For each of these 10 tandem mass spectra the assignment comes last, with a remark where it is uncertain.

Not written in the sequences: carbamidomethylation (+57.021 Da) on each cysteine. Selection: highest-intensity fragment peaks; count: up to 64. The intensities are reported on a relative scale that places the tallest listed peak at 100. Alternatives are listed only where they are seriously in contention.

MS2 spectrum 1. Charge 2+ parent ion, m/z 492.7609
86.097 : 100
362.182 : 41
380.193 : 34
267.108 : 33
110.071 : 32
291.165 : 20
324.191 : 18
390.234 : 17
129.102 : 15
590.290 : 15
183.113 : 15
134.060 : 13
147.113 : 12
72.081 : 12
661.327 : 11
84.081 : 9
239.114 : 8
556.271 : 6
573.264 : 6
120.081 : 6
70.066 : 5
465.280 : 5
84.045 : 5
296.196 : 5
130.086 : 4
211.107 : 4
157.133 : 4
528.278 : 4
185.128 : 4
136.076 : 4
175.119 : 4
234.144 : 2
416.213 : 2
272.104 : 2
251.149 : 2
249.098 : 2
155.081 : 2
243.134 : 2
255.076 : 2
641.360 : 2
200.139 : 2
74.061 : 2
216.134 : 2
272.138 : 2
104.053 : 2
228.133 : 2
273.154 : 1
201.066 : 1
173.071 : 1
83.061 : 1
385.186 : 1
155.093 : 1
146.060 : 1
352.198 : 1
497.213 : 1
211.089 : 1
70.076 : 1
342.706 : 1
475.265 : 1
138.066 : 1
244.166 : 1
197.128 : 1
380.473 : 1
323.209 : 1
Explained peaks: none made
Suggested sequence: no reliable match

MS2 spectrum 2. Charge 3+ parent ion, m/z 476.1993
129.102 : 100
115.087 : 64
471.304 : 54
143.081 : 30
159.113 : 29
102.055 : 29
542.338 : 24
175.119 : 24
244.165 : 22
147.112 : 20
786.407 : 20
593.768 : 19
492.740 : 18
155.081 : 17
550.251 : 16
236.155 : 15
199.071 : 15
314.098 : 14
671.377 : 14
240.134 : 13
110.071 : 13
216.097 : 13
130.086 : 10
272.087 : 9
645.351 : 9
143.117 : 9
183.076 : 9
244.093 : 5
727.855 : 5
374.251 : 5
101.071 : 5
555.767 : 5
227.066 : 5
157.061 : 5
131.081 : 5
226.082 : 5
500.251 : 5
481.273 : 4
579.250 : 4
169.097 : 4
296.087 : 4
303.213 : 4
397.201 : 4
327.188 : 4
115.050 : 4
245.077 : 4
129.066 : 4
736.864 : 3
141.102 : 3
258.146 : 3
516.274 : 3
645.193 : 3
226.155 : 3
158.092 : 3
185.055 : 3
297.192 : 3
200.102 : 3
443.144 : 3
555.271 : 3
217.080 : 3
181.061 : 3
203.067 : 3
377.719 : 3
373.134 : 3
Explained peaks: 102.055 E immonium, 115.087 a2, 141.102 internal-AP-CO, 143.081 b2, 158.092 y1-NH3, 169.097 internal-AP, 175.119 y1, 185.055 internal-SD-H2O, 203.067 internal-SD, 217.080 internal-ED-CO, 227.066 internal-ED-H2O, 236.155 y4++, 240.134 internal-APA, 245.077 internal-ED, 297.192 internal-PAK, 303.213 y2, 327.188 y6-H2O++, 374.251 y3, 471.304 y4, 492.740 y9-H3PO4++, 542.338 y5, 550.251 y10-H3PO4++, 593.768 y11-H3PO4++, 671.377 y6, 786.407 y7
Suggested sequence: AASDS(ph)EDEAPAKR
Confidence: 95%

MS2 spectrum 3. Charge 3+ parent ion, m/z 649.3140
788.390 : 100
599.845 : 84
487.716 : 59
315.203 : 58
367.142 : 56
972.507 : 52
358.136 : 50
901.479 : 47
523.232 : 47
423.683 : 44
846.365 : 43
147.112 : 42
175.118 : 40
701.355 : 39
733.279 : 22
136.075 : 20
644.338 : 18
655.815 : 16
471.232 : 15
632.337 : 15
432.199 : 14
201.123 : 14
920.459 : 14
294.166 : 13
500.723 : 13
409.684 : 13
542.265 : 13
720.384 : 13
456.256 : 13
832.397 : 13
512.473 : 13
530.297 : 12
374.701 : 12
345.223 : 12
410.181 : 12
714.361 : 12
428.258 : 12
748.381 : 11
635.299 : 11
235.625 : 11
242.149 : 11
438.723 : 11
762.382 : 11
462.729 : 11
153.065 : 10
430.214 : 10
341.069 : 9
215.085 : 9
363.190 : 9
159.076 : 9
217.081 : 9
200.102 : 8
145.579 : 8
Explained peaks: 147.112 y1, 159.076 internal-AS, 200.102 internal-QA, 201.123 y2-NH3, 242.149 internal-LQ, 294.166 b2, 315.203 y3, 358.136 b6-H2O++, 363.190 b3-H3PO4, 367.142 b6++, 374.701 b7-H3PO4++, 423.683 b7++, 438.723 b8-H3PO4++, 487.716 b8++, 523.232 b9++, 530.297 y5, 542.265 y11-NH3++, 635.299 b6-H3PO4, 644.338 y6, 701.355 y7, 733.279 b6, 748.381 b7-H3PO4, 788.390 y8, 846.365 b7, 901.479 y9, 972.507 y10
Suggested sequence: RHS(ph)ASNLQALSGNTNPAK
Confidence: 70%
Alternatives: RHSAS(ph)NLQALSGNTNPAK - 30%
The fragments leave the site open.

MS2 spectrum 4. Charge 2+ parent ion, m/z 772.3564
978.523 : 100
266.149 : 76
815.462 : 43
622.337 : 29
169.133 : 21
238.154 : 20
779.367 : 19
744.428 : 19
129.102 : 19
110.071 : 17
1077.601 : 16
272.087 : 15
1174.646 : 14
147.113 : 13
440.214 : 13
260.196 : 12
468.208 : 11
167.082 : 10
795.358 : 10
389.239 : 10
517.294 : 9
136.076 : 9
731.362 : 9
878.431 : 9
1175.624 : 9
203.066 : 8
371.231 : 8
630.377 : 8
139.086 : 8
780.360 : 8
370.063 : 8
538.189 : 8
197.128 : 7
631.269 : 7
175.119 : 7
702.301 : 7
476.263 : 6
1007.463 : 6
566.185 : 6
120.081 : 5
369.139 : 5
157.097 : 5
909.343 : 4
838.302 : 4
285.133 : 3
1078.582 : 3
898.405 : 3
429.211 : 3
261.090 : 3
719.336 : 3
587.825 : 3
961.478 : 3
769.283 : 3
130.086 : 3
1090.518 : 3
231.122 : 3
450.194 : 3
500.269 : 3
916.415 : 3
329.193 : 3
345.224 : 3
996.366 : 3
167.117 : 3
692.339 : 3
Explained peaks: 129.102 y1-H2O, 130.086 y1-NH3, 136.076 Y immonium, 147.113 y1, 169.133 internal-PV-CO, 197.128 internal-PV, 203.066 b2, 260.196 y2, 272.087 b3-H3PO4, 369.139 b4-H3PO4, 370.063 b3, 371.231 y3-H2O, 389.239 y3, 468.208 b5-H3PO4, 500.269 y4-NH3, 517.294 y4, 538.189 a5, 566.185 b5, 587.825 y10++, 622.337 y11-H3PO4++, 630.377 y5, 631.269 b6-H3PO4, 702.301 b7-H3PO4, 744.428 y6, 815.462 y7, 978.523 y8, 1077.601 y9, 1174.646 y10
Suggested sequence: SDS(ph)PVYANLQELK
Confidence: 99%

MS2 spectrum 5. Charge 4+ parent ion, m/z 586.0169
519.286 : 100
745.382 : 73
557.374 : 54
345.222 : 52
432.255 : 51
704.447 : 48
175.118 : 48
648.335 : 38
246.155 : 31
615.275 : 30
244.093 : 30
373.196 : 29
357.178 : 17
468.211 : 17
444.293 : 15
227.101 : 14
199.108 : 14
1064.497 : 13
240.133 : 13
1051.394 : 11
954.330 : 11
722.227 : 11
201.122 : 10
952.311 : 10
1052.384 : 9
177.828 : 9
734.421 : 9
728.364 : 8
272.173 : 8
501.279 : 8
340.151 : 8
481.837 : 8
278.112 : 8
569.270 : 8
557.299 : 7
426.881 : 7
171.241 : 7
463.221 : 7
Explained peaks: none made
Suggested sequence: unidentified

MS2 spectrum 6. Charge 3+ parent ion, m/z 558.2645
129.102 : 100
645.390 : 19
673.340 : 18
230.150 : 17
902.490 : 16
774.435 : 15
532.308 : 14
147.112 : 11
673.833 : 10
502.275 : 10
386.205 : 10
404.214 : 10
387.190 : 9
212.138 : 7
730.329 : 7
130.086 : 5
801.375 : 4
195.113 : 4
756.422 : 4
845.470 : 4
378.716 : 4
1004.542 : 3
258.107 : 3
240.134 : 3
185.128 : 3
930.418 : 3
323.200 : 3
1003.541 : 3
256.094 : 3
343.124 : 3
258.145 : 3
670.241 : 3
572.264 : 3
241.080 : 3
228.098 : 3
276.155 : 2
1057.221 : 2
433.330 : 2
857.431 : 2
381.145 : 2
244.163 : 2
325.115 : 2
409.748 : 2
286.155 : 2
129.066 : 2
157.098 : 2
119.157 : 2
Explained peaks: 129.066 internal-GA, 129.102 y1-H2O, 130.086 y1-NH3, 147.112 y1, 212.138 b2-H2O, 230.150 b2, 258.107 internal-QE, 258.145 y2-H2O, 276.155 y2, 323.200 y5++, 378.716 y6-H2O++, 386.205 y3-H2O, 387.190 y3-NH3, 404.214 y3, 502.275 y9++, 532.308 y4, 572.264 b6-H3PO4, 645.390 y5, 670.241 b6, 730.329 b8-H3PO4, 756.422 y6-H2O, 774.435 y6, 801.375 b9-H3PO4, 845.470 y7, 902.490 y8, 930.418 b10-H3PO4, 1003.541 y9, 1004.542 y9 iso1
Suggested sequence: TKS(ph)ASDTGAELKQEK
Confidence: 40%
Alternatives: TKSAS(ph)DTGAELKQEK - 40%; T(ph)KSASDTGAELKQEK - 20%
The fragments leave the site open.

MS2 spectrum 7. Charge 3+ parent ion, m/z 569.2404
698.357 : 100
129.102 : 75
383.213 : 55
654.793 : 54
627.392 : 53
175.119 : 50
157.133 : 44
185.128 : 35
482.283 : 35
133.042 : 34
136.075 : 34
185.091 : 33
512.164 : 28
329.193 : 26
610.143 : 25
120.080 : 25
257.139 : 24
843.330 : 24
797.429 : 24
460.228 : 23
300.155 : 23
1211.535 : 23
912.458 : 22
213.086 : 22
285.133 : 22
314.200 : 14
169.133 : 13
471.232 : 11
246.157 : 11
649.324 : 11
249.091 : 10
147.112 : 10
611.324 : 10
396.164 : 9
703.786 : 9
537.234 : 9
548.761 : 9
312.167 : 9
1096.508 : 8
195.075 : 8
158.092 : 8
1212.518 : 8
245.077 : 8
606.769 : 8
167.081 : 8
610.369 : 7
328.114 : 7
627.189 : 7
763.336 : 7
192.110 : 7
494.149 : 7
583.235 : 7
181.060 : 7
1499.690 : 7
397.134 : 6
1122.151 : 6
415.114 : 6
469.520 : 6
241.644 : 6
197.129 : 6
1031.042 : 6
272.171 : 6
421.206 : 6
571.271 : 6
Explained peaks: 157.133 a2, 158.092 y1-NH3, 175.119 y1, 185.091 internal-DP-CO, 185.128 b2, 192.110 y3++, 213.086 internal-DP, 241.644 y4++, 246.157 y2, 300.155 b3, 328.114 internal-DPD, 383.213 y3, 469.520 y12+++, 482.283 y4, 548.761 y10-H3PO4++, 610.143 internal-PDS(ph)DD, 611.324 y5, 654.793 y12-H3PO4++, 698.357 y6, 703.786 y12++, 797.429 y7, 912.458 y8, 1096.508 y10-H3PO4, 1211.535 y11-H3PO4, 1212.518 y11-H3PO4 iso1
Suggested sequence: IADPDS(ph)DDVSEVHAR
Confidence: 99%

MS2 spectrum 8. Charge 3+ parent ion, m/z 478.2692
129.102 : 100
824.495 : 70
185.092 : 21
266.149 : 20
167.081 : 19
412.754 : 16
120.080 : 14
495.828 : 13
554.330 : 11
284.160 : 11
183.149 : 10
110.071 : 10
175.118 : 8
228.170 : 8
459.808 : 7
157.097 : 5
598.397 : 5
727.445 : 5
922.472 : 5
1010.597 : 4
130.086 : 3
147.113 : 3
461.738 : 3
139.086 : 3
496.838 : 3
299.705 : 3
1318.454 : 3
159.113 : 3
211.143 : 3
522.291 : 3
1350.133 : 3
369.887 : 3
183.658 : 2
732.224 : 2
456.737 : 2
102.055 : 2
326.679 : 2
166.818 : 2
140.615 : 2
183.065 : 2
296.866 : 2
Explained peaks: none made
Suggested sequence: unassigned

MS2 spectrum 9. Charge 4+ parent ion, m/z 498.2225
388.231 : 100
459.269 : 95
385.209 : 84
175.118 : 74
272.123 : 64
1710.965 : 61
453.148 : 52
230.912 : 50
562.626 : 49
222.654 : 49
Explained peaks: none made
Suggested sequence: none found

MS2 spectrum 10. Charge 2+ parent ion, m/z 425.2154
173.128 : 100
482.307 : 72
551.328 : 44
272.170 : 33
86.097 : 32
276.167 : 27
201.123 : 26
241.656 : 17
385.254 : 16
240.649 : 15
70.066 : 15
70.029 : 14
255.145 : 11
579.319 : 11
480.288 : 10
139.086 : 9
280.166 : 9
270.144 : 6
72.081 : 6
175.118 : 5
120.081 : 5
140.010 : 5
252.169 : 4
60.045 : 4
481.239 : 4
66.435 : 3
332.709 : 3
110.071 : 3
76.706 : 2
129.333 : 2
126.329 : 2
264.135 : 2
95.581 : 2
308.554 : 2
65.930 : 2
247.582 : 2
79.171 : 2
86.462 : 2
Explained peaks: 60.045 a1, 70.066 P immonium, 86.097 L/I immonium, 173.128 a2, 175.118 y1, 201.123 b2, 241.656 y4++, 255.145 y2-NH3, 270.144 b3-H3PO4, 272.170 y2, 276.167 y5-H3PO4++, 332.709 y6-H3PO4++, 385.254 y3, 482.307 y4, 551.328 y5-H3PO4
Suggested sequence: SLS(ph)PLPR
Confidence: 99%

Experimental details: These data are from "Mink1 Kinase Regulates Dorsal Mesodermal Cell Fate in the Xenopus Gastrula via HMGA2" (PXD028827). Taxonomy: Xenopus tropicalis. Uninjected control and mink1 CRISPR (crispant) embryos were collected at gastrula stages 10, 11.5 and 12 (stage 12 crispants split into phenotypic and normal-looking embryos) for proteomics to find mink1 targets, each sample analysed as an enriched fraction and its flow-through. Analysis was carried out on LTQ Orbitrap Elite.